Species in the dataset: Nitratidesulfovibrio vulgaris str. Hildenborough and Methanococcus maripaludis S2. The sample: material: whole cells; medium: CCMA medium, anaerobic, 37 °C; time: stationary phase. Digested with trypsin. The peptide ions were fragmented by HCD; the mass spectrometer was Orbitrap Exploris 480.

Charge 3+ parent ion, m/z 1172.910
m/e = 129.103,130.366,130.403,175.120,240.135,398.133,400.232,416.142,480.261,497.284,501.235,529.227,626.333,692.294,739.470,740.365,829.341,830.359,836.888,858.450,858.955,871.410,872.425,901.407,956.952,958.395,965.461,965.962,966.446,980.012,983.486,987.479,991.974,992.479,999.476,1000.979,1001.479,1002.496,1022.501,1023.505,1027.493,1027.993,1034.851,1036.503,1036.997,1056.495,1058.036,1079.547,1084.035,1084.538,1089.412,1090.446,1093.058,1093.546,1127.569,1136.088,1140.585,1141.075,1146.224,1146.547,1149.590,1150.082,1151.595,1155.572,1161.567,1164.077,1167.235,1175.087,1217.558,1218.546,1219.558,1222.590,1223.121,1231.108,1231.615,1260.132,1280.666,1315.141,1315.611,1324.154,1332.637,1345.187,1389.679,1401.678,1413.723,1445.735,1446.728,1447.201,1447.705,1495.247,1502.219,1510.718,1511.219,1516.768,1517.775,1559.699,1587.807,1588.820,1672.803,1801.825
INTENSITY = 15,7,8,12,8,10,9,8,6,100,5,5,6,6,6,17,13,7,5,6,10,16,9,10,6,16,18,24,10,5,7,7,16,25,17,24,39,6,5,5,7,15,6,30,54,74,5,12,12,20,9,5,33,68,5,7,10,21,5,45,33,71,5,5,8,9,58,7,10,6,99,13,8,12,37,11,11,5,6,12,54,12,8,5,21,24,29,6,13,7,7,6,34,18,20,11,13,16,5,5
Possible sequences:
- EGNDLYHEMKDAGVLEKAALIYGQMNEPPGAR: very high
PTMs: none
Elemental formula: C152H238N42O50S2
Theoretical neutral mass: 3515.6813 Da
Matched intensity: 71%
Backbone bonds with an ion: 23 of 31
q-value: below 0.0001
Organism: Nitratidesulfovibrio vulgaris
Observed mass: 3515.708 Da
Order taken from the database: E1-D4, K10-D11, A12-V14, P29-A31
Peak annotations:
mz,ion
175.120,y1
398.133,b4-H2O
400.232,y4
416.142,b4
480.261,y5-NH3
497.284,y5
501.235,a5
529.227,b5
626.333,y6
692.294,b6
740.365,y7
829.341,b7
836.888,b15^2+
858.450,y16^2+
858.955,y16^2+ 13C
871.410,y8
901.407,b16^2+
956.952,b17-NH3^2+
958.395,b8
965.461,b17^2+
965.962,b17^2+ 13C
991.974,b18-H2O^2+
992.479,b18-NH3^2+
999.476,y9
1000.979,b18^2+
1001.479,b18^2+ 13C
1027.493,b19-H2O^2+
1027.993,b19-NH3^2+
1036.503,b19^2+
1036.997,b19^2+ 13C
1056.495,y10
1084.035,b20-H2O^2+
1084.538,b20-NH3^2+
1089.412,b9
1093.058,y21^2+
1140.585,b21-H2O^2+
1141.075,b21-NH3^2+
1149.590,b21^2+
1150.082,b21^2+ 13C
1167.235,precursor-NH3^3+
1219.558,y11
1222.590,b22-NH3^2+
1231.108,b22^2+
1315.141,b24-NH3^2+
1315.611,y12-NH3
1332.637,y12
1445.735,y13
1446.728,y13 13C
1502.219,b27-NH3^2+
1510.718,b27^2+
1516.768,y14
1517.775,y14 13C
1559.699,b14
1587.807,y15
1588.820,y15 13C
1801.825,b16